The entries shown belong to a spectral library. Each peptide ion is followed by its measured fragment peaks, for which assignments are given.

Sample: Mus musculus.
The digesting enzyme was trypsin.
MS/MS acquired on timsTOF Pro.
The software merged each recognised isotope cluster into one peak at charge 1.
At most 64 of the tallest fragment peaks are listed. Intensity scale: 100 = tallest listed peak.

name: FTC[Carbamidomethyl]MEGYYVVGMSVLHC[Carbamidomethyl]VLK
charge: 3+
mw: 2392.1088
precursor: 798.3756
peaks:
- [221.126, 7, "a2"]
- [292.077, 7, "internal C[Carbamidomethyl]M"]
- [318.109, 8, "internal MEG"]
- [327.132, 6, "internal YY"]
- [331.137, 6]
- [350.132, 9, "internal EGY"]
- [384.152, 17, "internal GYY"]
- [391.140, 23, "b3-H2O"]
- [393.135, 6]
- [409.148, 21, "b3"]
- [421.119, 14, "internal C[Carbamidomethyl]ME"]
- [428.199, 7]
- [478.142, 6, "internal C[Carbamidomethyl]MEG"]
- [483.222, 18, "internal GYYV"]
- [495.177, 10]
- [510.238, 7]
- [513.194, 12, "internal EGYY"]
- [519.291, 19, "y4"]
- [567.228, 8]
- [584.263, 12]
- [587.335, 11]
- [597.284, 6]
- [612.263, 13]
- [613.211, 14]
- [623.329, 7]
- [625.312, 8]
- [640.346, 8]
- [644.234, 7]
- [656.349, 44, "y5"]
- [669.239, 13, "b5"]
- [696.353, 7]
- [711.324, 9]
- [724.375, 6]
- [742.245, 9]
- [743.305, 10]
- [769.435, 54, "y6"]
- [777.272, 6]
- [785.338, 12]
- [804.262, 14]
- [809.429, 9]
- [834.434, 6, "y14²⁺"]
- [861.320, 9, "a7"]
- [868.505, 14, "y7"]
- [871.307, 14, "b7-H2O"]
- [884.403, 17]
- [889.317, 28, "b7"]
- [903.332, 14]
- [955.536, 52, "y8"]
- [983.477, 6]
- [997.496, 11]
- [1034.373, 7, "b8-H2O"]
- [1052.381, 17, "b8"]
- [1086.574, 26, "y9"]
- [1143.599, 100, "y10"]
- [1242.666, 70, "y11"]
- [1341.733, 14, "y12"]
- [1504.799, 26, "y13"]
- [1595.822, 7]
- [1724.884, 30, "y15"]
- [1853.927, 44, "y16"]
- [1984.971, 37, "y17"]
- [2145.974, 12]
- [2145.998, 36]
- [2247.055, 6]
Confidence: confident

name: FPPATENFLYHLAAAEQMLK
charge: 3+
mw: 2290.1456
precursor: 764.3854
peaks:
- [246.133, 2]
- [260.195, 3, "y2"]
- [414.228, 3]
- [474.235, 3]
- [537.246, 3]
- [556.796, 4]
- [577.276, 3]
- [593.794, 4]
- [610.276, 3]
- [622.758, 3]
- [629.314, 3, "y11-NH3²⁺"]
- [653.835, 2]
- [659.319, 4, "b11²⁺"]
- [661.300, 2]
- [669.682, 2]
- [694.275, 2]
- [700.356, 3]
- [709.371, 4]
- [714.319, 3]
- [720.370, 3]
- [751.672, 2]
- [773.387, 6, "y7-NH3"]
- [783.884, 2]
- [790.400, 6, "y7"]
- [792.430, 3]
- [800.644, 3]
- [805.894, 2]
- [810.963, 2]
- [824.363, 3]
- [860.865, 2]
- [861.448, 13, "y8"]
- [862.417, 3]
- [864.448, 5]
- [877.426, 5]
- [886.934, 2, "b16²⁺"]
- [889.466, 4, "y15²⁺"]
- [890.957, 2]
- [892.998, 3]
- [939.973, 4, "y16²⁺"]
- [940.987, 4]
- [951.979, 2]
- [956.478, 2]
- [965.481, 3]
- [974.528, 7, "y9"]
- [975.998, 6]
- [1011.489, 2]
- [1032.520, 4]
- [1034.508, 3]
- [1073.061, 4]
- [1073.522, 6]
- [1076.818, 4]
- [1096.535, 3]
- [1111.573, 5, "y10"]
- [1186.594, 3]
- [1223.021, 2]
- [1240.610, 5]
- [1283.645, 3]
- [1425.721, 3]
- [1656.780, 7]
- [2008.970, 4]
- [2029.015, 6, "y18-H2O"]
- [2047.031, 100, "y18"]
- [2145.089, 53, "b19"]
- [2291.167, 8]
Confidence: confident

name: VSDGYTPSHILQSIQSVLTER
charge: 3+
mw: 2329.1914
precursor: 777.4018
peaks:
- [242.146, 16]
- [297.153, 11]
- [351.178, 15]
- [396.152, 13]
- [417.213, 15]
- [449.289, 13]
- [456.168, 14]
- [468.299, 9]
- [504.207, 9, "b5-H2O"]
- [518.293, 21, "y4"]
- [524.196, 11]
- [526.246, 12]
- [536.286, 28]
- [542.204, 11]
- [597.279, 13]
- [605.245, 16, "b6-H2O"]
- [617.344, 18]
- [619.364, 9]
- [637.330, 10]
- [644.814, 10]
- [645.349, 12]
- [660.304, 10]
- [704.389, 37, "y6"]
- [709.879, 14]
- [721.875, 13]
- [732.879, 16]
- [762.869, 14]
- [774.109, 13]
- [786.341, 16]
- [814.908, 16]
- [832.456, 77, "y7"]
- [835.451, 11]
- [846.440, 20]
- [855.995, 16]
- [856.481, 17]
- [886.495, 10]
- [887.396, 14]
- [912.449, 10]
- [938.340, 11]
- [945.541, 10, "y8"]
- [950.001, 10]
- [984.482, 12]
- [987.525, 11]
- [995.906, 10]
- [1015.023, 12, "y18²⁺"]
- [1032.602, 48]
- [1042.505, 12]
- [1057.480, 10, "b10"]
- [1059.040, 10]
- [1064.870, 10]
- [1072.568, 16, "y19²⁺"]
- [1073.546, 36]
- [1082.509, 14]
- [1108.057, 16]
- [1178.563, 11]
- [1302.654, 18]
- [1368.630, 14, "b13-NH3"]
- [1400.702, 14]
- [1404.764, 9]
- [1527.800, 23]
- [1707.954, 41, "y15"]
- [1808.982, 100, "y16"]
- [2030.096, 45]
- [2231.126, 72, "y20"]
Confidence: confident